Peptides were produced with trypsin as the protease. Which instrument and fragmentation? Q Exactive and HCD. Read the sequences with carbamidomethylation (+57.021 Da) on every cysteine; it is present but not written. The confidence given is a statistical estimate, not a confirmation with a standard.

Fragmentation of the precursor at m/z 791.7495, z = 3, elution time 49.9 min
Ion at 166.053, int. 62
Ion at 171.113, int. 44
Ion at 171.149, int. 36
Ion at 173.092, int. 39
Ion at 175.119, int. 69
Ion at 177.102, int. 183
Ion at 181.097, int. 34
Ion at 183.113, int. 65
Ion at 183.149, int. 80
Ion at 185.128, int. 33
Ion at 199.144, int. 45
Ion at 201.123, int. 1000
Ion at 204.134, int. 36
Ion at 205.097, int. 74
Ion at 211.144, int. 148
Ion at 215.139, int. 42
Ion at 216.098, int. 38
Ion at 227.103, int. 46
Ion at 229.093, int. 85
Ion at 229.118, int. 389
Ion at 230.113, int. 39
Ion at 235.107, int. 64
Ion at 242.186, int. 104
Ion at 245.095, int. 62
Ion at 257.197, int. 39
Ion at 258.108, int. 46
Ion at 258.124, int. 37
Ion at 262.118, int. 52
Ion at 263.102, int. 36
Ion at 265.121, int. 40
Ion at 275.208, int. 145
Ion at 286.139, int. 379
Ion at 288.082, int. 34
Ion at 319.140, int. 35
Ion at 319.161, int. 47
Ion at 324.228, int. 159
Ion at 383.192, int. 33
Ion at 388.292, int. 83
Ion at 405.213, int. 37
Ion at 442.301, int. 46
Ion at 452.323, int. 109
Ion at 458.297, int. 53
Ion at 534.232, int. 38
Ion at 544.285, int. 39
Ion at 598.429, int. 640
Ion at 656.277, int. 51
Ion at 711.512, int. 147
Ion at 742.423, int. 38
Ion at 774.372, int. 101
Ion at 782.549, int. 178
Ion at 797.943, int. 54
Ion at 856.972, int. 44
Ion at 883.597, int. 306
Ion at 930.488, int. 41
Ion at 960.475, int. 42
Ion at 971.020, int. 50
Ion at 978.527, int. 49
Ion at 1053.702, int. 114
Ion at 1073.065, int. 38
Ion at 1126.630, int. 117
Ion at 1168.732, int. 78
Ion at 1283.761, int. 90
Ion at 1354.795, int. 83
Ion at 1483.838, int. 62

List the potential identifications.
* DLGFNNTQEADDGLTALPLLKK [99%]

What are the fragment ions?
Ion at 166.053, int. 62 unknown
Ion at 171.113, int. 44 int LG
Ion at 171.149, int. 36 unknown
Ion at 173.092, int. 39 int TA
Ion at 175.119, int. 69 unknown
Ion at 177.102, int. 183 int GF-CO
Ion at 181.097, int. 34 unknown
Ion at 183.113, int. 65 unknown
Ion at 183.149, int. 80 int LP-CO
Ion at 185.128, int. 33 int AL
Ion at 199.144, int. 45 unknown
Ion at 201.123, int. 1000 a2
Ion at 204.134, int. 36 unknown
Ion at 205.097, int. 74 int GF
Ion at 211.144, int. 148 int LP
Ion at 215.139, int. 42 int LT
Ion at 216.098, int. 38 int NT
Ion at 227.103, int. 46 unknown
Ion at 229.093, int. 85 int NN
Ion at 229.118, int. 389 b2
Ion at 230.113, int. 39 int TQ
Ion at 235.107, int. 64 unknown
Ion at 242.186, int. 104 int LK
Ion at 245.095, int. 62 unknown
Ion at 257.197, int. 39 y2-H2O
Ion at 258.108, int. 46 int QE
Ion at 258.124, int. 37 unknown
Ion at 262.118, int. 52 int FN
Ion at 263.102, int. 36 unknown
Ion at 265.121, int. 40 unknown
Ion at 275.208, int. 145 y2
Ion at 286.139, int. 379 b3
Ion at 288.082, int. 34 int DDG
Ion at 319.140, int. 35 int GFN
Ion at 319.161, int. 47 unknown
Ion at 324.228, int. 159 int LPL
Ion at 383.192, int. 33 unknown
Ion at 388.292, int. 83 y3
Ion at 405.213, int. 37 unknown
Ion at 442.301, int. 46 y8++
Ion at 452.323, int. 109 int PLLK
Ion at 458.297, int. 53 unknown
Ion at 534.232, int. 38 unknown
Ion at 544.285, int. 39 unknown
Ion at 598.429, int. 640 y5
Ion at 656.277, int. 51 unknown
Ion at 711.512, int. 147 y6
Ion at 742.423, int. 38 y14++
Ion at 774.372, int. 101 unknown
Ion at 782.549, int. 178 y7
Ion at 797.943, int. 54 y15-NH3++
Ion at 856.972, int. 44 y16++
Ion at 883.597, int. 306 y8
Ion at 930.488, int. 41 unknown
Ion at 960.475, int. 42 unknown
Ion at 971.020, int. 50 y18++
Ion at 978.527, int. 49 unknown
Ion at 1053.702, int. 114 y10
Ion at 1073.065, int. 38 y20++
Ion at 1126.630, int. 117 unknown
Ion at 1168.732, int. 78 y11
Ion at 1283.761, int. 90 y12
Ion at 1354.795, int. 83 y13
Ion at 1483.838, int. 62 y14

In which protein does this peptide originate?
Chemotaxis protein CheY-3 (cheY, B6EJB9), residues 22 to 43.

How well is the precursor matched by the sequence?
Since the calculated m/z is 791.7481, the error works out to +1.8 ppm.

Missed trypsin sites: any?
Cleavage did not occur after K21; the total is 1.

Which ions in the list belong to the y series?
y2, y3, y5, y6, y7, y8, y10, y11, y12, y13, y14, y16, y18 and y20.